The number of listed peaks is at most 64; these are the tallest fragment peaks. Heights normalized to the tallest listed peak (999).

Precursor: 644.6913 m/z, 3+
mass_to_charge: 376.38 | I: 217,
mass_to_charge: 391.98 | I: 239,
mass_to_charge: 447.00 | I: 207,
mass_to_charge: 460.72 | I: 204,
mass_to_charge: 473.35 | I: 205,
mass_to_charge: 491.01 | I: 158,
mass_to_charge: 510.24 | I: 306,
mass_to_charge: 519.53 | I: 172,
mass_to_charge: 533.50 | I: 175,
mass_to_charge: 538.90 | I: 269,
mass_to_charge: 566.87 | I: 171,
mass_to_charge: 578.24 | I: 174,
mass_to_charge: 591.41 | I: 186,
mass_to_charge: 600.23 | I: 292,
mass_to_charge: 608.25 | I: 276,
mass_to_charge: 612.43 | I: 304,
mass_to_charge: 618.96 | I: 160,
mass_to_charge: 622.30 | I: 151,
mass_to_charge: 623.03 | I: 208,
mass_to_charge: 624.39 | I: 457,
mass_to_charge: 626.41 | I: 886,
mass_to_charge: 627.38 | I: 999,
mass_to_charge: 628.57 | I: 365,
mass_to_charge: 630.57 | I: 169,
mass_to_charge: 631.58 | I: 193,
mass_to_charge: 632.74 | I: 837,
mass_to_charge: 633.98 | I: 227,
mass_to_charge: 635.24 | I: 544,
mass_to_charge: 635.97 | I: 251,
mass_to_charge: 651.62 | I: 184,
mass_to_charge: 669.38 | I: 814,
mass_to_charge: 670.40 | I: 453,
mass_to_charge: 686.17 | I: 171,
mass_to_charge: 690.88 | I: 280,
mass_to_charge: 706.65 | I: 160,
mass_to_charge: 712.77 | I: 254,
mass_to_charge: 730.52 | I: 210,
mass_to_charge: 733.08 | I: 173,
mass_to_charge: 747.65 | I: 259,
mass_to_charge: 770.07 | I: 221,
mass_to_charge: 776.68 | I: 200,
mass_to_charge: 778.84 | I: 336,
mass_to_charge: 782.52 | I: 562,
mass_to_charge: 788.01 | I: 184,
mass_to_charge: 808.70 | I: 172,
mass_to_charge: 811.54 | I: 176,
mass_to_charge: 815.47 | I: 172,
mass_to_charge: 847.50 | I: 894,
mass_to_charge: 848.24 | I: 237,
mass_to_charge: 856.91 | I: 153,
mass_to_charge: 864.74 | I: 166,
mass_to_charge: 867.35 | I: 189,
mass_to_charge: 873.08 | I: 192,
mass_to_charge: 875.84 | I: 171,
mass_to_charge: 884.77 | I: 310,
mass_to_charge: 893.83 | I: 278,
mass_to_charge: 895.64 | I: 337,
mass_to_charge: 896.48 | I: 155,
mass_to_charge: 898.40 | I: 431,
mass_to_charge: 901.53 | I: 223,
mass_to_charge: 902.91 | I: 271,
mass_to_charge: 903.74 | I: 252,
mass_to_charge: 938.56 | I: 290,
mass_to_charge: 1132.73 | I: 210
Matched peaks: y3 at 376.38; y5 at 612.43; y6 at 669.38; y7 at 782.52; y7^2 at 391.98; y8 at 895.64; y10^2 at 533.50; y12^2 at 626.41; y13^2 at 690.88; y14^2 at 747.65; y16^2 at 847.50; y17^2 at 898.40; b9 at 938.56; b10^2 at 519.53; b12^2 at 632.74; b15^2 at 778.84; b17^2 at 893.83; b11-H2O^2 at 566.87; b17-H2O^2 at 884.77; y6 iso1 at 670.40; y8 iso1 at 896.48
Shortlist:
1. HTSLLEADAVLLGHVTQK | 99%
Mods: none
Formula: C85H142N24O27
Calculated monoisotopic mass: 1931.0476 Da
Mass error: +2.3 ppm
Share of listed intensity explained: 45%
Bonds covered: 13 of 17
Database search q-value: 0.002
Species: Magallana gigas

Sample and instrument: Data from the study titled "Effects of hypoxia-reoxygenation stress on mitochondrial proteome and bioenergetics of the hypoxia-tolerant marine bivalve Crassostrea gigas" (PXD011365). The origin of the sample is Magallana gigas. Recorded for this sample: material: gill mitochondria. The digestion used trypsin. Fragmentation mode: CID. Fragment tolerance: 0.5 m/z.